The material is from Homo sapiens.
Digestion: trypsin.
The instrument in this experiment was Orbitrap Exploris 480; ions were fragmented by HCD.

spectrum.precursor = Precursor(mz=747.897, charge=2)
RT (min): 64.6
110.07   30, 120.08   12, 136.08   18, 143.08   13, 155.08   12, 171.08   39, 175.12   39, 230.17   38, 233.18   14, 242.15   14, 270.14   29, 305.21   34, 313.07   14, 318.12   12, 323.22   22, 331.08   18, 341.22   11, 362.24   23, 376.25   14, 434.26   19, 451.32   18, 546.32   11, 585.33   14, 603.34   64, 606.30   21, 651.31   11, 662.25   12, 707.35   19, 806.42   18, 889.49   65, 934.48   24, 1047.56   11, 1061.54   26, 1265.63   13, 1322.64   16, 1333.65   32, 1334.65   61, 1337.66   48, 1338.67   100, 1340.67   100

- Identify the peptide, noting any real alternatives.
  [TMTpro]-EGDTVQLLC[Carbamidomethyl]R
Probability correct: 99%

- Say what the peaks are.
  y1 (175.12) | cleaved tag (305.21) | y2-NH3 (318.12) | internal VQL (341.22) | b1 (434.26) | b3 (606.30) | b4 (707.35) | b5 (806.42) | y7 (889.49) | b6 (934.48) | b7 (1047.56) | y9 (1061.54)

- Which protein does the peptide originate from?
  Basal cell adhesion molecule (BCAM, P50895), residues 283 to 292.

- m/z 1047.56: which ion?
  It is b7 at m/z 1047.56: the first 7 residues (EGDTVQL), charge 1+.

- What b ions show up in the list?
  b1, b3, b4, b5, b6 and b7.